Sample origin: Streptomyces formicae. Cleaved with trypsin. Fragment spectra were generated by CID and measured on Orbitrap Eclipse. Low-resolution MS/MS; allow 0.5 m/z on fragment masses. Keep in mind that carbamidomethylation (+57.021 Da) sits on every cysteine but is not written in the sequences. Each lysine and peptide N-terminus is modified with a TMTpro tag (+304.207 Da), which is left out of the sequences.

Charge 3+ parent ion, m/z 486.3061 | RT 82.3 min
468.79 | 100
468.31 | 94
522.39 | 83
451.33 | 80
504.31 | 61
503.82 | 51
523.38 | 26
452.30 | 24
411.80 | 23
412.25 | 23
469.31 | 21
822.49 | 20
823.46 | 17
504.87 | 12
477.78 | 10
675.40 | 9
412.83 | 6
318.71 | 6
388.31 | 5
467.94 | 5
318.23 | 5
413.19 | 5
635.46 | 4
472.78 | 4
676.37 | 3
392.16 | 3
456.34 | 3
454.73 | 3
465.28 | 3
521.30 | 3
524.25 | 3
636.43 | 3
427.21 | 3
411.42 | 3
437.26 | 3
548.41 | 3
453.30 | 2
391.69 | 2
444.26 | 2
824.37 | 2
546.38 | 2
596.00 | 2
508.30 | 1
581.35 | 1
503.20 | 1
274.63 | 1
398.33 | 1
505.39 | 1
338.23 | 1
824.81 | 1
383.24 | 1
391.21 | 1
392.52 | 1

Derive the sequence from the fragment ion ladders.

Precursor at m/z 486.3061 and 3+, hence neutral mass 1455.896 Da.

The y series goes from the C-terminus, and its starting value is water plus a proton (19.018):
y1 451.33: +432.31 = K(+304.21)
y2 522.39: +71.06 = A
y3 635.46: +113.07 = L/I
Last y ion to whole peptide (MH+): 821.44 = an unassigned stretch

b fragments, read from the N-terminus, starting with one proton (1.007):
b? 546.38: +545.37 = perhaps L/I + Q, after taking off the terminal +304.21 (order unknown)
b? 675.40: +129.02 = E
b? 822.49: +147.09 = F
Whole peptide (MH+, less water) minus the last b ion: 616.40 = an unassigned stretch

That gives [545.37]EFLAK; these steps do not settle the rest. L is written for L/I.

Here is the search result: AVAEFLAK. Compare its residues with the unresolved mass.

- [+304.2071]-AVA: calculated 545.350, observed 545.37
Total: 1455.895 Da calculated, 1455.896 Da from the precursor.

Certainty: near certain
Fragment ions: 468.31 (b6++), 522.39 (y2), 451.33 (y1), 503.82 (b7++), 523.38 (y2 isotope), 452.30 (y1 isotope), 411.80 (b5++), 822.49 (b5), 675.40 (b4), 318.23 (y3++), 635.46 (y3), 676.37 (b4 isotope), 456.34 (y5++), 391.69 (y4++), 546.38 (b3)